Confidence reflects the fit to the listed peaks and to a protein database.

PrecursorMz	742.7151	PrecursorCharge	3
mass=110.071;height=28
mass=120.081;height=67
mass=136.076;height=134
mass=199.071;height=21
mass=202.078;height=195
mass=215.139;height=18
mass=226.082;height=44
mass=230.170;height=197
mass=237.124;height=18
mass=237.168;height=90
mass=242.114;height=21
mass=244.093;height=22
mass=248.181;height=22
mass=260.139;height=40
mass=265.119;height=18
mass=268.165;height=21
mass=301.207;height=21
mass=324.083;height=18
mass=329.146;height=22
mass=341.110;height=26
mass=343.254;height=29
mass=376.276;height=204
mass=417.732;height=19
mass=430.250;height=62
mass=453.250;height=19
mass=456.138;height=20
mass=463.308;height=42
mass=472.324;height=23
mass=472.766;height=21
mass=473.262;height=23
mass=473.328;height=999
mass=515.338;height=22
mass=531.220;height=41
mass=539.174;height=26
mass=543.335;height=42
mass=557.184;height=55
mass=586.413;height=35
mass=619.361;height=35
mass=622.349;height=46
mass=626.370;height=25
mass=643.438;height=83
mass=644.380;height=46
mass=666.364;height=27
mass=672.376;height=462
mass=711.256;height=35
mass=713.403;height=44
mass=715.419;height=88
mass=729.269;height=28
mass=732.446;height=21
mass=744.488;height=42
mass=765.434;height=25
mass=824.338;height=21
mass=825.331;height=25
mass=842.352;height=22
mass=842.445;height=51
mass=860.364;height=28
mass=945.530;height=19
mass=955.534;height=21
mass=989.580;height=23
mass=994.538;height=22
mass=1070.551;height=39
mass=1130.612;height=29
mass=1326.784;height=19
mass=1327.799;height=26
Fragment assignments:
376.276: y1 +K(+229.16)
473.328: y2 +P
237.168: y2++
586.413: y3 +I
643.438: y4 +G
744.488: y5 +T
989.580: y8 +SGT
244.093: b2 +EN
860.364: b8
226.082: b2-H2O
341.110: b3-H2O
456.138: b4-H2O
557.184: b5-H2O
729.269: b7-H2O
842.352: b8-H2O
215.139: internal TL
237.124: internal YT-CO
265.119: internal YT
268.165: internal GIP
136.076: Y immonium
230.170: tag ion
Hits:
- ENDDTATLIYTSGTTGIPK(+229.16) (0.90)
Elemental formula: C93[13C]4H157N22[15N]O36; Precursor error: -1.4 ppm; Cleavages seen: 8 of 18; Source protein: Long-chain fatty acid--CoA ligase (EU348_03695, A0A411DJ28); Residues: 167-185

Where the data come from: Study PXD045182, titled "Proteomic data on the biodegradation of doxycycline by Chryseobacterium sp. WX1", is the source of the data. The sample under study is from Chryseobacterium sp. P567. Experimental condition: strain: WX1; material: cells; time: 24 h; medium: doxycycline degradation medium. Digestion of the proteins employed trypsin. Instrument and fragmentation method: Orbitrap Exploris 480, HCD.